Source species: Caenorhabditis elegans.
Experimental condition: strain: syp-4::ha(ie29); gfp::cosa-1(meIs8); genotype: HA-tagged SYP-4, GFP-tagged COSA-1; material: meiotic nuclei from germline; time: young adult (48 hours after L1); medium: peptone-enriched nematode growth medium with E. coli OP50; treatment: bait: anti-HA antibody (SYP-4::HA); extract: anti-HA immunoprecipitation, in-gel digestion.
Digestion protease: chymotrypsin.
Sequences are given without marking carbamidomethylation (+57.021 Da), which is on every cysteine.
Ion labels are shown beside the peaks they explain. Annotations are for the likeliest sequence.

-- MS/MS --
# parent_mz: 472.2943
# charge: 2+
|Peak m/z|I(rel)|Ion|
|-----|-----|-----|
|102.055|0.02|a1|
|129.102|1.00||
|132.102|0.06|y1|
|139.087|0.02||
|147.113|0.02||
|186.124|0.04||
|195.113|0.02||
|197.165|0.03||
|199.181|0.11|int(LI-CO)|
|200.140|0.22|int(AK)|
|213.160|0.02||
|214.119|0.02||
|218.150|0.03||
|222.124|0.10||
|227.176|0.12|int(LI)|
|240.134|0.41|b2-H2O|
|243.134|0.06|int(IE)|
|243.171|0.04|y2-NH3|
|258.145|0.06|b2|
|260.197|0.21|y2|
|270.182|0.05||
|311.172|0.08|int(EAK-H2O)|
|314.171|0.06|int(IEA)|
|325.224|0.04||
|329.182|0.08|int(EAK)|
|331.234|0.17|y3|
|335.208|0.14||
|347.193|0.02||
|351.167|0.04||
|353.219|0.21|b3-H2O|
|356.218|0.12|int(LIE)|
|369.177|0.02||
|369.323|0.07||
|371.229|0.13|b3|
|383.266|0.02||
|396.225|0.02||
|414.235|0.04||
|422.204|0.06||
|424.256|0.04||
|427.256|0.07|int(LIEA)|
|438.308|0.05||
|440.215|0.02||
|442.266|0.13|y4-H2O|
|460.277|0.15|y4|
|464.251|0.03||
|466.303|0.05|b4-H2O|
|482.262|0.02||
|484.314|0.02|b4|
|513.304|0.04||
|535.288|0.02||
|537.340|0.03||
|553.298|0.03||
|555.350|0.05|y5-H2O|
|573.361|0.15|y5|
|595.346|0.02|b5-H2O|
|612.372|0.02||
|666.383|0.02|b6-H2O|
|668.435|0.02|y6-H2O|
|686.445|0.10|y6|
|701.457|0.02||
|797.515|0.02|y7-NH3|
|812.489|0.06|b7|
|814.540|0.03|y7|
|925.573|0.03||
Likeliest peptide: EKLIEAKI (99%)
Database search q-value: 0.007
Measured neutral mass: 942.574 Da